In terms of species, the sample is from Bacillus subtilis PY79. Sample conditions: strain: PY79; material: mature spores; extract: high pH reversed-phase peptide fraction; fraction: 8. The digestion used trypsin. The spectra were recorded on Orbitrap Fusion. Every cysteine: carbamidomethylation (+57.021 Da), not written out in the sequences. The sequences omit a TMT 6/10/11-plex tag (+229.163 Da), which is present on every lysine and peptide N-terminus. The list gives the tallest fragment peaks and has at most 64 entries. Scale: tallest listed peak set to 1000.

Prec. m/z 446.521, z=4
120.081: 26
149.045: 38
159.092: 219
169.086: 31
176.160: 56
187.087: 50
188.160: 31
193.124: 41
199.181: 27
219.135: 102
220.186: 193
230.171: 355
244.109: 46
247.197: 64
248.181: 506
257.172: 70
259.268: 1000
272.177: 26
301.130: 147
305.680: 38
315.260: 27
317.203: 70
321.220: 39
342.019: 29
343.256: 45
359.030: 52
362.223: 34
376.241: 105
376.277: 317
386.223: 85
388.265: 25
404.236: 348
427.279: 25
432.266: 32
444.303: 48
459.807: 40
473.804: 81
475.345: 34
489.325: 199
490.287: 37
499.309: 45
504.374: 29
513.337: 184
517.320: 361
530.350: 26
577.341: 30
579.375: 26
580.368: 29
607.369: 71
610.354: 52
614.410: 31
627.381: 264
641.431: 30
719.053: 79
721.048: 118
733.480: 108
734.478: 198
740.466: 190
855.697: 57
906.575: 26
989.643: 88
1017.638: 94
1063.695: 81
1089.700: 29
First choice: SSILGGWIINHK
ID confidence: 0.99
Modified residues: only the fixed ones | Calculated mass: 1782.0558 Da | Cleavages seen: 9 of 11 | Protein's organism: Bacillus subtilis | Measured neutral mass: 1782.055 Da | Termini: one end was not made by the enzyme
Marked peaks: b3 517.320, cleaved tag 230.171, b2 404.236, y1 376.277, y3 627.381, immonium W 159.092, a3 489.325, y4 740.466, y2 513.337, internal-GGW 301.130, a2 376.241, b2-H2O 386.223, b1 317.203, y2^2 257.172, y3-NH3 610.354, b3-H2O 499.309, y3-NH3^2 305.680, y4-NH3^2 362.223, y8^2 577.341, y5^2 427.279